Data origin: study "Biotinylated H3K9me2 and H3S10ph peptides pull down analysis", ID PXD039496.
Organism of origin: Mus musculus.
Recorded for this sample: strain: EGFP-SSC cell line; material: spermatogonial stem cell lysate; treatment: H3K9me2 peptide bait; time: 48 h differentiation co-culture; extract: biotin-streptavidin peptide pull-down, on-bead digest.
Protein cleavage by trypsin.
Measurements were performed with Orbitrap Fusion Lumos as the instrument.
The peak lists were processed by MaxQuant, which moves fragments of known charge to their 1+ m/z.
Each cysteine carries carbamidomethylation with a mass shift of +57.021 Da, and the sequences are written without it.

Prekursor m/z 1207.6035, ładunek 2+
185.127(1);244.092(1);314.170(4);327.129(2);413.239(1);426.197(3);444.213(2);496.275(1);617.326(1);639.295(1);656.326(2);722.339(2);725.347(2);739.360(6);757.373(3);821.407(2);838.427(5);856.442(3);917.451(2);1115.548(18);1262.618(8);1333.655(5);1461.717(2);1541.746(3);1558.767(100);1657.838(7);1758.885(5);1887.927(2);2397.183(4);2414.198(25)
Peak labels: y5 = 617.326 | y7 = 917.451 | y9 = 1115.548 | y10 = 1262.618 | y11 = 1333.655 | y12 = 1461.717 | y13 = 1558.767 | y14 = 1657.838 | y15 = 1758.885 | y16 = 1887.927 | b2 = 185.127 | b3 = 314.170 | b4 = 413.239 | b6 = 656.326 | b7 = 757.373 | b8 = 856.442 | y13-17 = 1541.746 | b6-17 = 639.295 | b7-18 = 739.360 | b8-18 = 838.427 | precursor = 2414.198 | NE internal = 244.092
Sequences that fit: {"LAEVNETVPQAFPTHYEEALR": "very high"}
Molecular formula: C108H164N28O35 | Monoisotopic mass: 2413.1914 Da | Mass error: +0.4 ppm | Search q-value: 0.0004 | Protein: Melanoma-associated antigen B4 (Mageb4, A2A9R3) | Location: 292-312